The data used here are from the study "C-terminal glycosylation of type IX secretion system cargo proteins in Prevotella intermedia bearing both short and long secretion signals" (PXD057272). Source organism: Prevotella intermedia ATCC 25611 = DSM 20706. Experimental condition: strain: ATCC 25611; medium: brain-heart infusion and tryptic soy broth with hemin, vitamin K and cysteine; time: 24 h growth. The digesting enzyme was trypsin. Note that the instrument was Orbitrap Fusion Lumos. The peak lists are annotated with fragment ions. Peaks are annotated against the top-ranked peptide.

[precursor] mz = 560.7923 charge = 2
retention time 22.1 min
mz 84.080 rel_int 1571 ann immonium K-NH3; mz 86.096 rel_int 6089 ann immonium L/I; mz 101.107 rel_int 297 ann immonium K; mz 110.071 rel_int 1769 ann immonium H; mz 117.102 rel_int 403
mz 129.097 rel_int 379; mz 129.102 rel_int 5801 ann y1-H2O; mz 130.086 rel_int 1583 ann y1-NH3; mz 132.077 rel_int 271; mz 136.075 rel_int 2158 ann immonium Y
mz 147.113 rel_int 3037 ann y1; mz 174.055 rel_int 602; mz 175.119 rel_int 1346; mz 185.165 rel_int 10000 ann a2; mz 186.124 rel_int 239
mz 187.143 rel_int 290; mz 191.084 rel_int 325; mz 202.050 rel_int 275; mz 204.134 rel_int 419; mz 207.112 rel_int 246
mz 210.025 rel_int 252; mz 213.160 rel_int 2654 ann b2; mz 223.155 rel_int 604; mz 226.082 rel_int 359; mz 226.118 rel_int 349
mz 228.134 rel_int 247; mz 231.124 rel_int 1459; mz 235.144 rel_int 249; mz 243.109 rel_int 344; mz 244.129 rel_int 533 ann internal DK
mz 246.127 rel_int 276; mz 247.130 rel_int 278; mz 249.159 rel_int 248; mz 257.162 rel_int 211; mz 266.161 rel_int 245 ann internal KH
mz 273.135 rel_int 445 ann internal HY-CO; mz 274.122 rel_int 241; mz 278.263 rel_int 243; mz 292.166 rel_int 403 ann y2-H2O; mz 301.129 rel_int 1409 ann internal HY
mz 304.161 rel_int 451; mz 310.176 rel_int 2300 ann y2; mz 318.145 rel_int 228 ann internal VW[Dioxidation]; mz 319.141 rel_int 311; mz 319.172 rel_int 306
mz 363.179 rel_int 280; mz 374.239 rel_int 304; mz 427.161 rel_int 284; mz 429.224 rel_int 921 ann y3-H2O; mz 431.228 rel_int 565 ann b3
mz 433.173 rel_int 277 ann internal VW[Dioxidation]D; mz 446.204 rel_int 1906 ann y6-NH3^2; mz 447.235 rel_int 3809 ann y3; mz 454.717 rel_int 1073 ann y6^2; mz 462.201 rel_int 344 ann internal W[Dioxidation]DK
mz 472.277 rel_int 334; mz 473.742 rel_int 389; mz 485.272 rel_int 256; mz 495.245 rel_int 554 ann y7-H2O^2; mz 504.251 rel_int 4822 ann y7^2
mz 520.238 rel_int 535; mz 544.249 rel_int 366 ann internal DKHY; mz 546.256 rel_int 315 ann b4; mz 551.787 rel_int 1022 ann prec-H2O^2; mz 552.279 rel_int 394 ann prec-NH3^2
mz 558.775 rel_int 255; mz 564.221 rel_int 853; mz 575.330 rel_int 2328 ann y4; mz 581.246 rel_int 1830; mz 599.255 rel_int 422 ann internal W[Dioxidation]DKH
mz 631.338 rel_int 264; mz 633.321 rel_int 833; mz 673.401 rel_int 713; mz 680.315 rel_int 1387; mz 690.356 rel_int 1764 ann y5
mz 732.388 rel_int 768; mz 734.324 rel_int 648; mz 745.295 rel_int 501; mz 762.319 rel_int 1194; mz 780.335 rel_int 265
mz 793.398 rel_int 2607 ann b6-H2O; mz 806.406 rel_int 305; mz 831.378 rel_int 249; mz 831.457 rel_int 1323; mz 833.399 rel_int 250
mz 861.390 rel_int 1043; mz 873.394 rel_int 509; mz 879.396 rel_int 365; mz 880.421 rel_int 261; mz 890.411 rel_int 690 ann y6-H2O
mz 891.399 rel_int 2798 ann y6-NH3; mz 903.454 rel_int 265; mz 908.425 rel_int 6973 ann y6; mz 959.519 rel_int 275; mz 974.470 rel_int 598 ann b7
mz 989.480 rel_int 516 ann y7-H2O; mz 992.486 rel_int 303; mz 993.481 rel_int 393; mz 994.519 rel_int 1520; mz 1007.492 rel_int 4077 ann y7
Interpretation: IVW[Dioxidation]DKHYK
Assignment confidence: probable, 90%
PTMs: dioxidation on W3
Elemental formula: C53H77N13O14
Intensity explained: 73%
Bond coverage: 7 of 7
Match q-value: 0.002
Order not shown by the fragments: none